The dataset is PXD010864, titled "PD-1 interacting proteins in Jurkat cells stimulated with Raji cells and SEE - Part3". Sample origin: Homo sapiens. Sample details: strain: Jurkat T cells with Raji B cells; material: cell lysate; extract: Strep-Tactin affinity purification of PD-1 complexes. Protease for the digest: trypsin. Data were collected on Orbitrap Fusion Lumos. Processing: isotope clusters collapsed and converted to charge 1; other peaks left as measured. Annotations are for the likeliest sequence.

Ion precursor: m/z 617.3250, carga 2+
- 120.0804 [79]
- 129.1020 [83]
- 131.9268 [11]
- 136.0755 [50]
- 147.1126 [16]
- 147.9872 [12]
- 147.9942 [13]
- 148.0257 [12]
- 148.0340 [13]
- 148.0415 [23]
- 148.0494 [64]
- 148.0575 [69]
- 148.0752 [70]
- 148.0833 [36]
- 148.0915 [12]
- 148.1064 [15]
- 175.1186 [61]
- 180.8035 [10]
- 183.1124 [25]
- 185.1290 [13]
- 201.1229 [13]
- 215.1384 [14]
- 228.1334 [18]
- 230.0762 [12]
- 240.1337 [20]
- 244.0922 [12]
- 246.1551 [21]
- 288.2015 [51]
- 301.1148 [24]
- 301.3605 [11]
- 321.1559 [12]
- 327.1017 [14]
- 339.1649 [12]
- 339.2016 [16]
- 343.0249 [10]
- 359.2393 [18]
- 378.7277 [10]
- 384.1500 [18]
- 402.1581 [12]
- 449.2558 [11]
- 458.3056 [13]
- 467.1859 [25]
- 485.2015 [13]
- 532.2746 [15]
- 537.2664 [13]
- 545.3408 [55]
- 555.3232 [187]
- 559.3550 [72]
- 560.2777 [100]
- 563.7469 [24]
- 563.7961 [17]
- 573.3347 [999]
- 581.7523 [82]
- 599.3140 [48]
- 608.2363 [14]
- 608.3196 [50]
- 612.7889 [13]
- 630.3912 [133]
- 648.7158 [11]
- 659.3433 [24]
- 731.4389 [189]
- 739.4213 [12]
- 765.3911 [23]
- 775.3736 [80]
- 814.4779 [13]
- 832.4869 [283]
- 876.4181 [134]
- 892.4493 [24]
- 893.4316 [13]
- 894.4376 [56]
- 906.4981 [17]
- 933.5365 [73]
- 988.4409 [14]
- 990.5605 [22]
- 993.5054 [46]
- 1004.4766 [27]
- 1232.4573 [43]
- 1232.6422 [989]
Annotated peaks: 175.1186 -> y1 +R | 246.1551 -> y2 +A | 359.2393 -> y3 +L | 458.3056 -> y4 +V | 559.3550 -> y5 +T | 630.3912 -> y6 +A | 731.4389 -> y7 +T | 832.4869 -> y8 +T | 933.5365 -> y9 +T | 990.5605 -> y10 +G | 244.0922 -> b3 +AGD | 301.1148 -> b4 +G | 402.1581 -> b5 +T | 814.4779 -> y8-H2O | 384.1500 -> b5-H2O | 485.2015 -> b6-H2O | 608.3196 -> precursor-H2O 2+ | 230.0762 -> internal-GDG
Top candidate: AGDGTTTATVLAR - high, 99%
Formula: C50H88N16O20 | Monoisotopic mass: 1232.6361 Da | Error: -0.5 ppm | Share of listed intensity explained: 21% | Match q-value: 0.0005 | Organism: Homo sapiens